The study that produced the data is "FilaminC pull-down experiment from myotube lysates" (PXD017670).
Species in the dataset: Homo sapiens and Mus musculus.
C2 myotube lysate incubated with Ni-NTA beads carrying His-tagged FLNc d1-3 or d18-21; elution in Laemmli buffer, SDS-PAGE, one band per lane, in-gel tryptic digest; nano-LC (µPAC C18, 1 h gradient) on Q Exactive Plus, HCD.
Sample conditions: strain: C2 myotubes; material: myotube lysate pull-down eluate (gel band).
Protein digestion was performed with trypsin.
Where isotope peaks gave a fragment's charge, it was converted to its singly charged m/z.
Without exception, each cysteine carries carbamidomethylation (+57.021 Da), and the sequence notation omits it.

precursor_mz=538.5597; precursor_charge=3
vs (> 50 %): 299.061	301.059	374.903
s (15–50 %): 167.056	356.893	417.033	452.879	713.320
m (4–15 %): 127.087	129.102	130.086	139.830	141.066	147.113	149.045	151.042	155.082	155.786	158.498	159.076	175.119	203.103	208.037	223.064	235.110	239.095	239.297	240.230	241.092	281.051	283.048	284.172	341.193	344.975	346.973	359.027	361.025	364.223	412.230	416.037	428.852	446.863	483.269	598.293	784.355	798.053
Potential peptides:
1. GPDQTTDDADDAAGHK | 99%
Modifications: none
Elemental formula: C63H96N20O30
Calculated mass: 1612.6601 Da
Mass error: -1.8 ppm
Intensity explained: 21%
Cleavages seen: 9 of 15
From protein: Regulatory-associated protein of mTOR (Rptor, Q8K4Q0)
Protein positions: 933-948
Organism: Mus musculus
Residues the ladder does not order: G1-P2, D3-D8
Fragment ions: 127.087 -> a2, 129.102 -> y1-H2O, 130.086 -> y1-NH3, 147.113 -> y1, 155.082 -> b2, 284.172 -> y2, 341.193 -> y3, 412.230 -> y4, 483.269 -> y5, 598.293 -> y6, 713.320 -> y7, 784.355 -> y8